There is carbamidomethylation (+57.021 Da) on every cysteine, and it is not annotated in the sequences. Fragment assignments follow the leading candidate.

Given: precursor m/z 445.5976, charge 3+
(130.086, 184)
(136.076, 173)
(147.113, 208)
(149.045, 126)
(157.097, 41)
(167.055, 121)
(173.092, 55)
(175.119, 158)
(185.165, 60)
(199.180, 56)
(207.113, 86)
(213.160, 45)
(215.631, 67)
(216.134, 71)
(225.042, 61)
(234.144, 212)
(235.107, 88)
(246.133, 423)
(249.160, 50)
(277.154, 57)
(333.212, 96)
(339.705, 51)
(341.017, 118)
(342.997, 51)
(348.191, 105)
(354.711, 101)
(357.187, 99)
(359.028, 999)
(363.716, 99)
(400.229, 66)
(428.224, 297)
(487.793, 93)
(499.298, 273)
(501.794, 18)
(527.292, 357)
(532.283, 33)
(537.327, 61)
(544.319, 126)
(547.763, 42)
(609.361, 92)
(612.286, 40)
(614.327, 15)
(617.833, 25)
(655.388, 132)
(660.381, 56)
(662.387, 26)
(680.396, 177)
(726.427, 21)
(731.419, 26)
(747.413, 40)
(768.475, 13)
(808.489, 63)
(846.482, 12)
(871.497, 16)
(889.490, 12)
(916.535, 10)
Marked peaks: 147.113: y1 | 234.144: y2 | 333.212: y3 | 609.361: y5 | 680.396: y6 | 808.489: y7 | 357.187: b3 | 428.224: b4 | 527.292: b5 | 655.388: b6 | 726.427: b7 | 363.716: b7^2 | 889.490: b8 | 501.794: b9^2 | 130.086: y1-NH3 | 216.134: y2-H2O | 662.387: y6-H2O | 354.711: b7-H2O^2 | 400.229: a4 | 499.298: a5 | 348.191: int AYL | 136.076: imm Y
Peptide call: RAEAVKAYLVSK (confident)
Elemental formula: C60H103N17O17
Theoretical neutral mass: 1333.7718 Da
Cleavages seen: 9 of 11
Precursor neutral mass: 1333.771 Da
Stretches of unproven order: R1-E3

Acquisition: enzyme=trypsin. Run on Q Exactive.